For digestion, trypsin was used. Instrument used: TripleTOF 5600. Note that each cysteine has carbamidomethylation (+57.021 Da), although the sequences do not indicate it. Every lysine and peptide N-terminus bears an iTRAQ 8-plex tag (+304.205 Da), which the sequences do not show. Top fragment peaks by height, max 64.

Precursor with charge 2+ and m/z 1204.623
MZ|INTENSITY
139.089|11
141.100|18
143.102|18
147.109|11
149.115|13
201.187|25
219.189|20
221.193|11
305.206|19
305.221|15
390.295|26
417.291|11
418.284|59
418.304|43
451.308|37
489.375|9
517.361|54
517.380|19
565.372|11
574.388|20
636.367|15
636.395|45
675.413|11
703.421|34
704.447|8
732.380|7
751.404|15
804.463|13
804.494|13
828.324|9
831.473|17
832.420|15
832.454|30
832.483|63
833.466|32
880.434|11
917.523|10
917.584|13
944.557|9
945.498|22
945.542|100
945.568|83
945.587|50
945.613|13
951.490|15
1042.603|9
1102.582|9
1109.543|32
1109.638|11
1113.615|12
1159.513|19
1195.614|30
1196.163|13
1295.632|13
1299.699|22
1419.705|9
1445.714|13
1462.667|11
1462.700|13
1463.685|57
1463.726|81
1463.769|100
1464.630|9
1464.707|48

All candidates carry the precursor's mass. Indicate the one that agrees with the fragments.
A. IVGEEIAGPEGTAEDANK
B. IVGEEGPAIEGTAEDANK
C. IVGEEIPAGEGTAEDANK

Answer: C
The number of matched b and y ions is 12 for A, 9 for B and 14 for C.

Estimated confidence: high
Assigned peaks: 945.568 b6; 1463.726 y12; 832.483 b5; 517.361 b2; 636.395 y3; 418.304 b1; 703.421 b4; 1195.614 precursor-H2O^2; 390.295 a1; 1299.699 b10; 574.388 b3; 951.490 y6; 1445.714 y12-H2O; 1295.632 y10; 565.372 y2; 1042.603 b7; 489.375 a2; 732.380 y12^2